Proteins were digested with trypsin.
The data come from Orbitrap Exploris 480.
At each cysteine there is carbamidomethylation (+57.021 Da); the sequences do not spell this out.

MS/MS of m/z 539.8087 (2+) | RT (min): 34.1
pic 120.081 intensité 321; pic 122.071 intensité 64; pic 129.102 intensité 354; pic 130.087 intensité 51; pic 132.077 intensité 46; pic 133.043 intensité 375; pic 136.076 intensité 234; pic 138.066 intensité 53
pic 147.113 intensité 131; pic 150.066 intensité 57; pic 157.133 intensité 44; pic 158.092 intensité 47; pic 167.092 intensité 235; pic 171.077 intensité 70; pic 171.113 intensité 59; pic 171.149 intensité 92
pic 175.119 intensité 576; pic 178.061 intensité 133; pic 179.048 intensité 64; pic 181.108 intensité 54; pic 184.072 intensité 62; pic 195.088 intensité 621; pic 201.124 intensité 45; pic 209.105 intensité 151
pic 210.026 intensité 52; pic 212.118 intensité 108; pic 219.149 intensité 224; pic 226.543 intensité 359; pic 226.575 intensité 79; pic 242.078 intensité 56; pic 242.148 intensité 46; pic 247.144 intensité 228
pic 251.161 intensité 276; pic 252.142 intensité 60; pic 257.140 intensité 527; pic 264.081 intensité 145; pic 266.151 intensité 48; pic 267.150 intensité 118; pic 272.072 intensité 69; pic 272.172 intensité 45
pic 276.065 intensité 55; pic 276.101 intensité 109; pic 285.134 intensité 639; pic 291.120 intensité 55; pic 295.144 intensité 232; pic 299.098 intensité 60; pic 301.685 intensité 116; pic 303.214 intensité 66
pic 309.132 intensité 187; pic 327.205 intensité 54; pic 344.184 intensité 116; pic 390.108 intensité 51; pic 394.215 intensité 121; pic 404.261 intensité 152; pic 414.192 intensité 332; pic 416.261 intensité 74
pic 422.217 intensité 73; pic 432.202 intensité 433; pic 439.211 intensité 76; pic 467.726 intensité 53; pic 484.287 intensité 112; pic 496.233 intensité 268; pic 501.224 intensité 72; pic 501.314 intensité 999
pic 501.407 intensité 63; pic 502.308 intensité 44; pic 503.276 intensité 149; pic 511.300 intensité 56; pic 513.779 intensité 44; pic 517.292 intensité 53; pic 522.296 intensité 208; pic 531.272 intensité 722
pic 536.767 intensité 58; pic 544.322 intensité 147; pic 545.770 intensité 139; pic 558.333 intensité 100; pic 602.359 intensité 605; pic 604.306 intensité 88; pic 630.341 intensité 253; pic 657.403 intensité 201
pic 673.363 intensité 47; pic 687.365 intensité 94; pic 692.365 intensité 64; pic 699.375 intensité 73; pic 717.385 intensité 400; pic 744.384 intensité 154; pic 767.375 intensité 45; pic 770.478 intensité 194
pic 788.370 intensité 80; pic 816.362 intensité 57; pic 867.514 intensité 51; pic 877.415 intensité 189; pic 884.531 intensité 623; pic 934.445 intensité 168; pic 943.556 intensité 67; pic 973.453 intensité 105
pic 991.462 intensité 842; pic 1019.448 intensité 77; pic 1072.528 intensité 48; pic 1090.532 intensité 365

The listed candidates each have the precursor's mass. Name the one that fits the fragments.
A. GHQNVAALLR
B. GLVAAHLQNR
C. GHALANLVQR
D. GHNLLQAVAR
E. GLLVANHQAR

Candidate D. The b and y ion matches total 4 for A, 3 for B, 4 for C, 10 for D and 3 for E.

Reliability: 0.99
Interpreted peaks:
  175.12 y1+
  416.26 y4+
  544.32 y5+
  657.40 y6+
  770.48 y7+
  884.53 y8+
  511.30 y9++
  195.09 b2+
  309.13 b3+
  422.22 b4+
  158.09 y1-NH3+
  867.51 y8-NH3+
  291.12 b3-H2O+
  517.29 b5-H2O+
  167.09 a2+